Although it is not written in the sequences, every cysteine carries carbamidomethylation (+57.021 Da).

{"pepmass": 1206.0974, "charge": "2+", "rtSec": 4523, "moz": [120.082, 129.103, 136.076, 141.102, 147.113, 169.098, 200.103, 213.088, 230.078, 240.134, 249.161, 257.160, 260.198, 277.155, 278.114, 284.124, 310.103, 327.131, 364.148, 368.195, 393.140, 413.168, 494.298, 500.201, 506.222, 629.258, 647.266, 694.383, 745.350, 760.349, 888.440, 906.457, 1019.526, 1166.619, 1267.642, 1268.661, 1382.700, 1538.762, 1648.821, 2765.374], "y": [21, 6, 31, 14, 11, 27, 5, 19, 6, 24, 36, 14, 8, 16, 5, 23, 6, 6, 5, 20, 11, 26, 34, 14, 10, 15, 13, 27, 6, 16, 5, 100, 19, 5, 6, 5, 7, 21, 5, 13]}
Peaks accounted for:
y8: 906.457
a2: 249.161
y4: 494.298
immonium Y: 136.076
int PA: 169.098
y6: 694.383
int PDAE: 413.168
int PAA: 240.134
int DPA: 284.124
y14: 1538.762
immonium F: 120.082
int PAAQ: 368.195
int DP: 213.088
y9: 1019.526
b2: 277.155
int PA-28: 141.102
int PDAES: 500.201
int PDAESF: 647.266
int YND: 393.140
y1: 147.113
b4: 506.222
y2: 260.198
y12: 1382.700
int NDP: 327.131
y11: 1267.642
y1-18: 129.103
b7: 745.350
int ND: 230.078
y8-18: 888.440
y15-18: 1648.821
int AQ: 200.103
int YN: 278.114
y10: 1166.619
int DTF: 364.148
Match: LYNDPAAQGVDTFLPDAESFIK
Estimated confidence: 99%
Elemental formula: C110H163N25O36 | Error: +4.6 ppm | Backbone bonds with an ion: 13 of 21 | Observed mass: 2410.180 Da | Residues the ladder does not order: L1-Y2, N3-D4, P5-A7, G9-V10, P15-D16, A17-E18, S19-F20

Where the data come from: Conditions of this sample: material: cell pellet. Proteins were digested with trypsin. MS/MS acquired on Q Exactive.